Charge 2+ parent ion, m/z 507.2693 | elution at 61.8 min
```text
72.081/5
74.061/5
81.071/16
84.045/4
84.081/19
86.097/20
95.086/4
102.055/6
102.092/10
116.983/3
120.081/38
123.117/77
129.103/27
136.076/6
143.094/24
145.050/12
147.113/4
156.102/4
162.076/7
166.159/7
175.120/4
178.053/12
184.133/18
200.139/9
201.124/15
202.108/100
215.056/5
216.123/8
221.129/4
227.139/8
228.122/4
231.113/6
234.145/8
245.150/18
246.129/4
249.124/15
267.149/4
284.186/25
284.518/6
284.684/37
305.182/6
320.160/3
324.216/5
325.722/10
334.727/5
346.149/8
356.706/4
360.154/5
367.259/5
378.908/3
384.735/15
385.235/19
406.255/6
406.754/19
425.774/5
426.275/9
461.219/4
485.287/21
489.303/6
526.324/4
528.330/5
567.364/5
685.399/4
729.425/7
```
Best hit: EFTFALAKS [90%]
PTMs: none; Precursor error: +1.1 ppm; Backbone bonds with an ion: 3 of 8; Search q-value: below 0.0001; Organism: Ectocarpus siliculosus; Order not shown by the fragments: E1-F4, A5-L6, K8-S9
Ion assignments: 234.145: y2, 305.182: y3, 489.303: y5, 201.124: y4-NH3^2, 360.154: b3-H2O, 102.055: a1, 249.124: a2, 74.061: imm. T, 84.045: imm. E-H2O, 84.081: imm. K-NH3, 86.097: imm. L/I, 120.081: imm. F

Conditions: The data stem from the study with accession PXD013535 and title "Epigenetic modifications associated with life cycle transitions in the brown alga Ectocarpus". Sample source (organism): Ectocarpus siliculosus. The sample: strain: Ec32; material: histones from isolated nuclei; extract: acid-extracted histones, SDS-PAGE gel band, protease digest. The peptides come from proteins digested with trypsin. The fragmentation method was HCD, and the measurements were made on Q Exactive HF-X.